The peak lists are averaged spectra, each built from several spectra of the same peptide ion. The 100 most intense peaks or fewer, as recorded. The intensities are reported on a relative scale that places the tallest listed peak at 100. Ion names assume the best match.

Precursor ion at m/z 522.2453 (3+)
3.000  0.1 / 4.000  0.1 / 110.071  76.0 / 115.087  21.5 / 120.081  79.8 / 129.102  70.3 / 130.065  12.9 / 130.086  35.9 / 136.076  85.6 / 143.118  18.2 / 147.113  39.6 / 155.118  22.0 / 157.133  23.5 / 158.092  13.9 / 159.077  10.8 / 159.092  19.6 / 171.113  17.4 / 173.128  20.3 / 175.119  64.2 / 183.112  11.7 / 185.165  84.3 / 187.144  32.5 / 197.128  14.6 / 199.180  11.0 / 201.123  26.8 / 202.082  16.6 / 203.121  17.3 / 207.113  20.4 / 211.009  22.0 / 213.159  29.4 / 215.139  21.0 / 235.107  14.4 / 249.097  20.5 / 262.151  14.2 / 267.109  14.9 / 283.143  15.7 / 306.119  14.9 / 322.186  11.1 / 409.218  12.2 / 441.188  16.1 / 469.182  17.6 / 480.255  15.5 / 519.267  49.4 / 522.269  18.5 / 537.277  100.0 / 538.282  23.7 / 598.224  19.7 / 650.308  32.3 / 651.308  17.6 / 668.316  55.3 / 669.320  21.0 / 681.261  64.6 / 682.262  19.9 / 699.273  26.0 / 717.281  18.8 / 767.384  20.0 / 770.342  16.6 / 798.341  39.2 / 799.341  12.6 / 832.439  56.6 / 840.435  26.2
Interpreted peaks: y1 +R (175.119), y2 +F (322.186), y3 +S (409.218), y4 +A (480.255), y5 +G (537.277), y6 +M (668.316), y7 +V (767.384), b2 +E(-18.01)H (249.097), b3 +G (306.119), b4 +Y (469.182), b5 +E (598.224), b6 +T (699.273), b7 +V (798.341), y1-NH3 (158.092), y5-H2O (519.267), y6-H2O (650.308), b6-H2O (681.261), a4 (441.188), a7 (770.342), int AS (159.077), int TV-CO (173.128), int TV-H2O (183.112), int TV (201.123), int SF-CO (207.113), int SF (235.107), H immonium (110.071), F immonium (120.081), Y immonium (136.076), y5+i (538.282), y6-H2O+i (651.308), y6+i (669.320), b6-H2O+i (682.262), b7+i (799.341)
Ranked matches: {"E(-18.01)HGYETVVMGASFR": 0.99}
Chemical formula: C69H101N19O21S
Calculated mass: 1563.7140 Da
Intensity explained: 60%
Protein: Transaldolase B (talB, P0A870)
Residues: 215-228
Species: Escherichia coli

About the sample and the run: The sample is from Escherichia coli. Precursor fragmentation: HCD.